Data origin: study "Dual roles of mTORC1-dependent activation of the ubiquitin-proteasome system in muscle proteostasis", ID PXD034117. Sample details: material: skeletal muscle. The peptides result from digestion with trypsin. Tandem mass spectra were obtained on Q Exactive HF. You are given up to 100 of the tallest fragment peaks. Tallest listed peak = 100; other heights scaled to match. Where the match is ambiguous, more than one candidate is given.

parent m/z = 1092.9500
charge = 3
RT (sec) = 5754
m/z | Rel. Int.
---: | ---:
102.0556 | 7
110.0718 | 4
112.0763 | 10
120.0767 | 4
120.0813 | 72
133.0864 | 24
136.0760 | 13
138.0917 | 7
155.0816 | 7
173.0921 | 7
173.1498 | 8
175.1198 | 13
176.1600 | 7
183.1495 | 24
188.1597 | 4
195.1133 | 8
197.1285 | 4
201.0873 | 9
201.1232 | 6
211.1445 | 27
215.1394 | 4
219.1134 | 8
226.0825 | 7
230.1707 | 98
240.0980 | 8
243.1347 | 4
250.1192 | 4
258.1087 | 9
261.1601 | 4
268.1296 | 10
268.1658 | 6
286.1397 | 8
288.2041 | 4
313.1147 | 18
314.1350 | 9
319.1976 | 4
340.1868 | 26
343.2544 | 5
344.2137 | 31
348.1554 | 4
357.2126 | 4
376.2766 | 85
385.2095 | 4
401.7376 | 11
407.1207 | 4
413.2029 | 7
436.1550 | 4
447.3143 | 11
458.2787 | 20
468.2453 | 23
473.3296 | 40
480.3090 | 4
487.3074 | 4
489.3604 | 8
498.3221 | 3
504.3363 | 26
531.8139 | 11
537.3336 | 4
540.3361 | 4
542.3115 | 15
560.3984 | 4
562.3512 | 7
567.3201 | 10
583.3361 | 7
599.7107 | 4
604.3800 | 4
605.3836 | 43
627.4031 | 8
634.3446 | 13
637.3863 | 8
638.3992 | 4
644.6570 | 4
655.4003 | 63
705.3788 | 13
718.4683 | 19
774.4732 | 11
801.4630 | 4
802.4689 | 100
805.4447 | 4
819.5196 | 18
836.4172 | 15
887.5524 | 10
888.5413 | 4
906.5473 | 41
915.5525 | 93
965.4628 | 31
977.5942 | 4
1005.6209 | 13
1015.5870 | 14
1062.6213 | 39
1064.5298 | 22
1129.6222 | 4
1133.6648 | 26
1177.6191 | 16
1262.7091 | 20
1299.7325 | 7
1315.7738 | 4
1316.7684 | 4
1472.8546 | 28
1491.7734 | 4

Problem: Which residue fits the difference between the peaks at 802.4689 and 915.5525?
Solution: The interval measures 113.0836 and matches leucine or isoleucine (L/I), residue mass 113.0841.

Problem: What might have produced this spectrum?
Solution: [TMT6plex]-NPTLFIFAENDTVIPLEQVSTLTQK[TMT6plex], 99%

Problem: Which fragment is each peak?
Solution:
* 376.28 = y1+
* 504.34 = y2+
* 605.38 = y3+
* 718.47 = y4+
* 819.52 = y5+
* 906.55 = y6+
* 1005.62 = y7+
* 1472.85 = y11+
* 344.21 = b1+
* 542.31 = b3+
* 655.40 = b4+
* 802.47 = b5+
* 915.55 = b6+
* 1062.62 = b7+
* 1133.66 = b8+
* 1262.71 = b9+
* 1491.77 = b11+
* 487.31 = y2-NH3+
* 888.54 = y6-H2O+
* 637.39 = b4-H2O+
* 627.40 = a4+
* 774.47 = a5+
* 887.55 = a6+
* 173.09 = AE-CO internal
* 183.15 = IP-CO internal
* 197.13 = TL-H2O internal
* 201.09 = AE internal
* 201.12 = TV internal
* 211.14 = IP internal
* 215.14 = TL internal
* 219.11 = FA internal
* 240.10 = EQ-H2O internal
* 243.13 = LE internal
* 258.11 = EQ internal
* 261.16 = LF internal
* 340.19 = PLE internal
* 348.16 = FAE internal
* 468.25 = PLEQ internal
* 102.06 = E immonium
* 120.08 = F immonium
* 230.17 = cleaved tag

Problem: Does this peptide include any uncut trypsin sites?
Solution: No site was missed.

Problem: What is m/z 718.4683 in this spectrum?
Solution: The signal at m/z 718.4683 is annotated y4+: the last 4 residues (LTQK), charge 1+.